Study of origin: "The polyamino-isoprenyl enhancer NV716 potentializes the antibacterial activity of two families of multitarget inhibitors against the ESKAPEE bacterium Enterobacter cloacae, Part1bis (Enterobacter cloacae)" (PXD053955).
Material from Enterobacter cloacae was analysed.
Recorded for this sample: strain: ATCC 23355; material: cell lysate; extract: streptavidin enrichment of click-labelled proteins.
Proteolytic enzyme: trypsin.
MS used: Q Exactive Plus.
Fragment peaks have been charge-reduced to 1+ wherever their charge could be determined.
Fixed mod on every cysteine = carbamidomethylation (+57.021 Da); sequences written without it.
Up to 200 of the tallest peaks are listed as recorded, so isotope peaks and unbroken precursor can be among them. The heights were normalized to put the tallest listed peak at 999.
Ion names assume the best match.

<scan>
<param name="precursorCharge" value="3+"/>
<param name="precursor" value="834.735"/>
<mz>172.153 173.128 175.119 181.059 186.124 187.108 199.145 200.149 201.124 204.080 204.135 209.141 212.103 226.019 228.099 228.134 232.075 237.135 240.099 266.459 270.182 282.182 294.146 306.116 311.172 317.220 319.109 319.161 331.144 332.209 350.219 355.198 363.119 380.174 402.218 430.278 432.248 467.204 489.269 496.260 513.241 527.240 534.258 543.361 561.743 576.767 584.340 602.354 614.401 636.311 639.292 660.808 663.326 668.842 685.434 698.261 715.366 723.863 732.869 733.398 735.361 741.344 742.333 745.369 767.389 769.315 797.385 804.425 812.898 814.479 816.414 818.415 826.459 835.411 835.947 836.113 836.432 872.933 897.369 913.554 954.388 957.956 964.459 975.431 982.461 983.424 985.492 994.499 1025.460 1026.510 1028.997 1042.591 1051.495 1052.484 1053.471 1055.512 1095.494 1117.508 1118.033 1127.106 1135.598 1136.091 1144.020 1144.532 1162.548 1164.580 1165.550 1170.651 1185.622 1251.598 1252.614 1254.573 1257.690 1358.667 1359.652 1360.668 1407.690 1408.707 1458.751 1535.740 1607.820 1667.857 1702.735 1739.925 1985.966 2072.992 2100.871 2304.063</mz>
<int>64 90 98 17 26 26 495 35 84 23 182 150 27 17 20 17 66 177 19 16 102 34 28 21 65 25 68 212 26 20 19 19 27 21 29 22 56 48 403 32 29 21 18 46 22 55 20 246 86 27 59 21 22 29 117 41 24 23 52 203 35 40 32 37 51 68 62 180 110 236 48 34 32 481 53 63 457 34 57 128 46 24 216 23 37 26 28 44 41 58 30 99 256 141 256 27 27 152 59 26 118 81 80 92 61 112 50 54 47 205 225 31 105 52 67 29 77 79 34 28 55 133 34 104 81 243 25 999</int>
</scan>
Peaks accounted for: int SL-CO at 173.128 | y2-H2O at 186.124 | y2-NH3 at 187.108 | b2 at 199.145 | b2 M+1 at 200.149 | int SL at 201.124 | int AC-CO at 204.080 | y2 at 204.135 | int AC at 232.075 | b3 at 270.182 | int ACS at 319.109 | y3 at 319.161 | int VAC at 331.144 | int CAM at 363.119 | y4 at 432.248 | y5 at 489.269 | b12²⁺ at 576.767 | y6-H2O at 584.340 | y6 at 602.354 | b14-H2O²⁺ at 660.808 | y7 at 733.398 | b8-H2O at 741.344 | b8-NH3 at 742.333 | y8 at 804.425 | y19²⁺ at 957.956 | y9 at 964.459 | y10 at 1051.495 | b11 at 1095.494 | y23-NH3²⁺ at 1144.020 | y23-NH3²⁺ M+1 at 1144.532 | y11 at 1164.580 | b13 at 1251.598 | y14 at 1407.690 | y15 at 1535.740 | y20 at 1985.966 | y21 at 2072.992 | y23 at 2304.063
Potential peptides:
  VVACSAGNHAQGVSLSCAMLGIDGK (confident)
Mods: only the fixed ones; Elemental formula: C102H172N32O35S3; Calculated mass: 2501.1825 Da; Matched intensity: 46%; Bonds covered: 19 of 24; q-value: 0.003; Measured neutral mass: 2501.183 Da